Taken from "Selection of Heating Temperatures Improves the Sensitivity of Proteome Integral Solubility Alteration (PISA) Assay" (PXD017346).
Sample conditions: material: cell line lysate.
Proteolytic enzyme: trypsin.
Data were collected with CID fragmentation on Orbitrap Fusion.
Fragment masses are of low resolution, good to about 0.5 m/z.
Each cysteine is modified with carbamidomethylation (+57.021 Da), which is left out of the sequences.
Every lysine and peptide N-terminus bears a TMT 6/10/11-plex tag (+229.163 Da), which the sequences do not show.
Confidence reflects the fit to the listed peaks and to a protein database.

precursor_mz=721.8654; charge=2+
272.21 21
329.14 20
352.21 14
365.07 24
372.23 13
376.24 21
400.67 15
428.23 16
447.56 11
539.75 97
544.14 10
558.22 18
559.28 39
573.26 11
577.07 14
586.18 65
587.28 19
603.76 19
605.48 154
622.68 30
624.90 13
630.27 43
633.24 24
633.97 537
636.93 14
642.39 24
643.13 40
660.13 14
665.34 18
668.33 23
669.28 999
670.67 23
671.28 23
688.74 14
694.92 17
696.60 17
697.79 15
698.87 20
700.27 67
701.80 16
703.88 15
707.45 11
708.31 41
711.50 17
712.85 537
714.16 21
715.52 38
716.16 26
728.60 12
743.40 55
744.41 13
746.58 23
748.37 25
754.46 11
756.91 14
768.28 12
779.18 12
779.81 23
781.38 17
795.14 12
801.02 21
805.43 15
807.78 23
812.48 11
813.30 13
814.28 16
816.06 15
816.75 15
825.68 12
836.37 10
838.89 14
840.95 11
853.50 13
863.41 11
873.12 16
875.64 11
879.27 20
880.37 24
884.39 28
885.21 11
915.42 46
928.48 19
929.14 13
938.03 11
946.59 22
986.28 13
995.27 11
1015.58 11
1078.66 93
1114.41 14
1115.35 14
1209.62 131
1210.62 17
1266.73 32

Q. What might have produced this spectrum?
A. VVMALGDYMGAS (very high, 99%)

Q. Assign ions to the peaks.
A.
712.85  prec-H2O++
1209.62  b(9)
1078.66  b(8)
700.27  y(7)
743.40  b(5)
915.42  b(7)
630.27  b(4)
643.13  y(6)
559.28  b(3)
715.52  a(5)
1266.73  b(10)
884.39  y(9)
365.07  y(4)
1210.62  b(9) isotope
744.41  b(5) isotope
885.21  y(9) isotope

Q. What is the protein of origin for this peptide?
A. Eukaryotic initiation factor 4A-I (EIF4A1, P60842), residues 119 to 130.

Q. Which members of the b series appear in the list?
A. b3, b4, b5, b7, b8, b9 and b10.

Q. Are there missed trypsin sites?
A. None were missed.